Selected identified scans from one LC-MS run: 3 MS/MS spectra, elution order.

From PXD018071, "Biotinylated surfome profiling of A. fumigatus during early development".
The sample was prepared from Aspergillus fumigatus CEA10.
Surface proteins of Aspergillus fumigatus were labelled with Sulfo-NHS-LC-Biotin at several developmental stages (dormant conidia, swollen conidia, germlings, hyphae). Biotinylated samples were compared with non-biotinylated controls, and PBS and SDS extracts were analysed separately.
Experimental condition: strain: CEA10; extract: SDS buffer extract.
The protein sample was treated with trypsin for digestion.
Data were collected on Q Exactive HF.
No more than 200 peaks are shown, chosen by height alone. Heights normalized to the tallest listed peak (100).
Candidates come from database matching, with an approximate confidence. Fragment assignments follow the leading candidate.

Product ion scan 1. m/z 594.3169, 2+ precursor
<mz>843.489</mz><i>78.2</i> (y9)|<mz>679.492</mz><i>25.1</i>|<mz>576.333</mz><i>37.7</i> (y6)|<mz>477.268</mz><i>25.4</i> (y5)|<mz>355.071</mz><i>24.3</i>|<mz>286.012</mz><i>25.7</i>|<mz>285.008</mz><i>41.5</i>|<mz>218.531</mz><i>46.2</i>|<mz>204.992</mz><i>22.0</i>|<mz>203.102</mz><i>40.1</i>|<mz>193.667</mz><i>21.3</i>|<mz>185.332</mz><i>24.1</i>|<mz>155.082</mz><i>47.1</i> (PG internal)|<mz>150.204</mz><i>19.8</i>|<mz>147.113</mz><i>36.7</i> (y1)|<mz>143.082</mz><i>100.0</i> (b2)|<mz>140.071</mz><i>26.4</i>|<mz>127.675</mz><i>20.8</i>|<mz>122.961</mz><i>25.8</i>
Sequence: AASDPGIVGSSVK, probability 0.90
Mods: none; Matched intensity: 47%; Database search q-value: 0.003; Species: Aspergillus fumigatus; Measured neutral mass: 1186.619 Da

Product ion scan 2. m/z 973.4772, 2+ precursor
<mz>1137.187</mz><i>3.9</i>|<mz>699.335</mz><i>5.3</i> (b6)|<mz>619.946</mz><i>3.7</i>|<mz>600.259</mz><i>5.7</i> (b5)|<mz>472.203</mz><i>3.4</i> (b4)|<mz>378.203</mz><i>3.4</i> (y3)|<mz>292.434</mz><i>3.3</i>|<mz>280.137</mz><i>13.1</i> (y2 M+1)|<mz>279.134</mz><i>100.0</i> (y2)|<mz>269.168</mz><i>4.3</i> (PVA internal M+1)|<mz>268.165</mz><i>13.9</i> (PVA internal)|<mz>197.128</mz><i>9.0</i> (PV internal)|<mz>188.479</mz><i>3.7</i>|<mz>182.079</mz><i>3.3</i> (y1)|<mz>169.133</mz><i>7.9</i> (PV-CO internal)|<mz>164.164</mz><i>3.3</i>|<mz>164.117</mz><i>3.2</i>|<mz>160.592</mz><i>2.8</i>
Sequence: LDDQQVSGATGTQPVAVPY, probability 0.90
Mods: none; Matched intensity: 88%; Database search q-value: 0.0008; Species: Aspergillus fumigatus; Measured neutral mass: 1944.940 Da

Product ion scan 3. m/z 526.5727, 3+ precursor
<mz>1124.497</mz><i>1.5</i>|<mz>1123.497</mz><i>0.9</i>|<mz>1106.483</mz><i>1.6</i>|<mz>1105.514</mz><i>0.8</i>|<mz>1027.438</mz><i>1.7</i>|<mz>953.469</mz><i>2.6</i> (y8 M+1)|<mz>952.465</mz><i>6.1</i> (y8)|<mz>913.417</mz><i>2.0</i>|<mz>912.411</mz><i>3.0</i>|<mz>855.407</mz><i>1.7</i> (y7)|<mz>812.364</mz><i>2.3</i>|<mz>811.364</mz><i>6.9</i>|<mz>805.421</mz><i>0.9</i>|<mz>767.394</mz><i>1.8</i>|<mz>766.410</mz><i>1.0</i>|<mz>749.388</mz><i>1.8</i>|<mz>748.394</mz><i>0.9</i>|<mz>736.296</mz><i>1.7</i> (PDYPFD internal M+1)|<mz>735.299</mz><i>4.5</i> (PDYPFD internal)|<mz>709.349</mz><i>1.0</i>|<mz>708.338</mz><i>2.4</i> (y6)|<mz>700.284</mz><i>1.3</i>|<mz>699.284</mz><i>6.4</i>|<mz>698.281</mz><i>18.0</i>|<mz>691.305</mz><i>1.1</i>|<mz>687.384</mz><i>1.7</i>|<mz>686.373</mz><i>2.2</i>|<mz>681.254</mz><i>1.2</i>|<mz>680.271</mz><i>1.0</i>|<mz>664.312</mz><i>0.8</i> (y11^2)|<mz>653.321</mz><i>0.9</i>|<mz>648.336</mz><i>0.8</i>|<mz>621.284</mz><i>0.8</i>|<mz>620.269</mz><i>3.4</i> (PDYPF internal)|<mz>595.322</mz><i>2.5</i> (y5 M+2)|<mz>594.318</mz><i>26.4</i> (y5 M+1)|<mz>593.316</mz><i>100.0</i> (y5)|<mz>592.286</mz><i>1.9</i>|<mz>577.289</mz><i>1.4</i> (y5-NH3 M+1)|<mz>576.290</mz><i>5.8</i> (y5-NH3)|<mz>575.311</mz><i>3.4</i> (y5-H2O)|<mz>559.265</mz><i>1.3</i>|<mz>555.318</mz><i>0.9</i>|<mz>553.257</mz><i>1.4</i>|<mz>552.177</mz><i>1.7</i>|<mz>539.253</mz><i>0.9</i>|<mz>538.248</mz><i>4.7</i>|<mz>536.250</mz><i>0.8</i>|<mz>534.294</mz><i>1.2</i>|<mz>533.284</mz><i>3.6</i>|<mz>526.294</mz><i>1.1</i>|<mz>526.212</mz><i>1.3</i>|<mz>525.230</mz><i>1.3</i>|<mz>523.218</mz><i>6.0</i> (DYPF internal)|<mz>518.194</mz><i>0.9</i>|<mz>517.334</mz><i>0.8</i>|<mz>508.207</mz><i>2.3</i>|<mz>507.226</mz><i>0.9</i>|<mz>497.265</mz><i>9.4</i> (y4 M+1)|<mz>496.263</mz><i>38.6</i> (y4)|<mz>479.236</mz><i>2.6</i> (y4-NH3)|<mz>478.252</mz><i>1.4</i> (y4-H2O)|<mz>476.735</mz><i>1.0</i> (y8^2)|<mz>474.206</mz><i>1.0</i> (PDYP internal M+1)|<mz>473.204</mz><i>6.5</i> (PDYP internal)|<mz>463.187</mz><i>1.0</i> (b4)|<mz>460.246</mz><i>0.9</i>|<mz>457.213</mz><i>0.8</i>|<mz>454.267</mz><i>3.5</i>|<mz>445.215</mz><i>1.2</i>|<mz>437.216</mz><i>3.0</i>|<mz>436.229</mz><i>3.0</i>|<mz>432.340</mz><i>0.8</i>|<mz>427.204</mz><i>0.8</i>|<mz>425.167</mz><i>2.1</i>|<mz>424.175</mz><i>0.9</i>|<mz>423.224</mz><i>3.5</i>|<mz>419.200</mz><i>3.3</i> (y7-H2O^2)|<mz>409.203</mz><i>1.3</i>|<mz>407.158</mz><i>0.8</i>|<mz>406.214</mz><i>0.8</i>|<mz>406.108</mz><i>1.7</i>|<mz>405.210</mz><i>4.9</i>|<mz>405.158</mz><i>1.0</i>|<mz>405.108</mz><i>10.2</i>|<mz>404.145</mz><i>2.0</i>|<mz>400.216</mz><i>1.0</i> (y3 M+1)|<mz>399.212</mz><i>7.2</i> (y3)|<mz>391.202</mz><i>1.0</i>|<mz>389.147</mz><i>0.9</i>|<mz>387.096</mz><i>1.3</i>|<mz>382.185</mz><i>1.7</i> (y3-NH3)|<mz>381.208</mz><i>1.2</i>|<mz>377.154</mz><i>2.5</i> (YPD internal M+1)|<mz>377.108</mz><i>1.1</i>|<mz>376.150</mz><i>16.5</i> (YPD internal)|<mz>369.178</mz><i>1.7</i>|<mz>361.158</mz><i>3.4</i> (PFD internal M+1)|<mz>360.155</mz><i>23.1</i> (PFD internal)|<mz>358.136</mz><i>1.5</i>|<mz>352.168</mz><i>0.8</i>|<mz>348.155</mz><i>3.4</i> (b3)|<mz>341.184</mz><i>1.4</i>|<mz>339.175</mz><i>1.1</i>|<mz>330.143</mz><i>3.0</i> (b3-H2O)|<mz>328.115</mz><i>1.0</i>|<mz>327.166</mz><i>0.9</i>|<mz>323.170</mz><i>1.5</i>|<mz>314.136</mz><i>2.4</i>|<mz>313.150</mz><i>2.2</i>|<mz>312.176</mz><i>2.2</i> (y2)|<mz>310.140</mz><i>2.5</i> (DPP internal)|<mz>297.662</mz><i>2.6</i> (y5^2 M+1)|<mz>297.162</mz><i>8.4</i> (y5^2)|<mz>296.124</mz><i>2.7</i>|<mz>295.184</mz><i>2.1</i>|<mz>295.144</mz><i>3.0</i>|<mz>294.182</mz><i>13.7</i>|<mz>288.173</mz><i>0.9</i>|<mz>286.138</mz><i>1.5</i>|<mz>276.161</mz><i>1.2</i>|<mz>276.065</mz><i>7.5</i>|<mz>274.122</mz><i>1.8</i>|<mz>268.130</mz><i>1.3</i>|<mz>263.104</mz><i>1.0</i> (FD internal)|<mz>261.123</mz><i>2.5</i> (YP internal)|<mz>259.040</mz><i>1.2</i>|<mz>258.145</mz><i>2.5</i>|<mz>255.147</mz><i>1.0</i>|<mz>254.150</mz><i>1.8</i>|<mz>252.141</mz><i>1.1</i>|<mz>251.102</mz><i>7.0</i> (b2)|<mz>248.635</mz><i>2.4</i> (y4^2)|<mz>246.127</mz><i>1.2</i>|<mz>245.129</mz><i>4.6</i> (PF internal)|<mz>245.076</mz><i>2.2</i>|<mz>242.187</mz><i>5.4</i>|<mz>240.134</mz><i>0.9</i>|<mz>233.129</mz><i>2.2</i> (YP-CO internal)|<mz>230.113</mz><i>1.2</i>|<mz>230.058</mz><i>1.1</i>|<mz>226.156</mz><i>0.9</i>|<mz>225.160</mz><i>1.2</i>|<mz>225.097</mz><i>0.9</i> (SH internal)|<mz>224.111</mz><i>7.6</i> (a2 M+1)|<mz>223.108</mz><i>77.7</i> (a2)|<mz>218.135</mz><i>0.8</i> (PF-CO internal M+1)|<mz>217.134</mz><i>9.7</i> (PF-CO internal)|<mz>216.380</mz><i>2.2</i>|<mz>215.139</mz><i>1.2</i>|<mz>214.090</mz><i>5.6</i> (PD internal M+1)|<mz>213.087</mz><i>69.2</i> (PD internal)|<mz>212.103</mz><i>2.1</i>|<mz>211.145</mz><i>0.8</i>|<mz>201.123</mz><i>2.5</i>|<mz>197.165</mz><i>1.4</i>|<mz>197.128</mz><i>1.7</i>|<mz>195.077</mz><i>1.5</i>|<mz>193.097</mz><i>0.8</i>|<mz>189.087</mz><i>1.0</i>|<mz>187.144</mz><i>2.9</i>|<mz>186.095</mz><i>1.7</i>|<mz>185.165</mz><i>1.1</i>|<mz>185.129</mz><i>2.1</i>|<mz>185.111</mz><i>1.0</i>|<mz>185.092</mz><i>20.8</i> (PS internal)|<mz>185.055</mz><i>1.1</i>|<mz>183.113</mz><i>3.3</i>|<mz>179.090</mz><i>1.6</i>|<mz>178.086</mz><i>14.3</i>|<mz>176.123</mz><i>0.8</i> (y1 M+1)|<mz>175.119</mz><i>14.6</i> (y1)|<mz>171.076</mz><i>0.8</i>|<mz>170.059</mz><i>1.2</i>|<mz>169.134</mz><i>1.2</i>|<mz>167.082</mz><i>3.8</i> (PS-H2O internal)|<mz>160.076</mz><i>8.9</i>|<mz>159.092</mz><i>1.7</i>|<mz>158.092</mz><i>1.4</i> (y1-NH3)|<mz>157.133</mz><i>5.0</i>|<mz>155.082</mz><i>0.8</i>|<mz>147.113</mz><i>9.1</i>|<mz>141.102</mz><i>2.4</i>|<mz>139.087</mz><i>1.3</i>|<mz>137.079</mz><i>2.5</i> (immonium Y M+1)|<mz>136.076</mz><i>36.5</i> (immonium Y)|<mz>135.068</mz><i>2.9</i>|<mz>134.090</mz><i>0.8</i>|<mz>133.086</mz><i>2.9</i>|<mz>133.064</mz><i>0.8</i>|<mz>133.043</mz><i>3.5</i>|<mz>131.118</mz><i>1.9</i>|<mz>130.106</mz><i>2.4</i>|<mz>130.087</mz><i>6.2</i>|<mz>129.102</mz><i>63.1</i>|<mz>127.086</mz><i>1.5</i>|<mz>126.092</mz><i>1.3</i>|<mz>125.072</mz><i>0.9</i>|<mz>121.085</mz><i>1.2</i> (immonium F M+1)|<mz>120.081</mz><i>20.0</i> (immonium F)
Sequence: SYPDYPFDPPSHR, probability 0.99
Mods: none; Matched intensity: 62%; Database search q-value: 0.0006; Species: Aspergillus fumigatus; Measured neutral mass: 1576.696 Da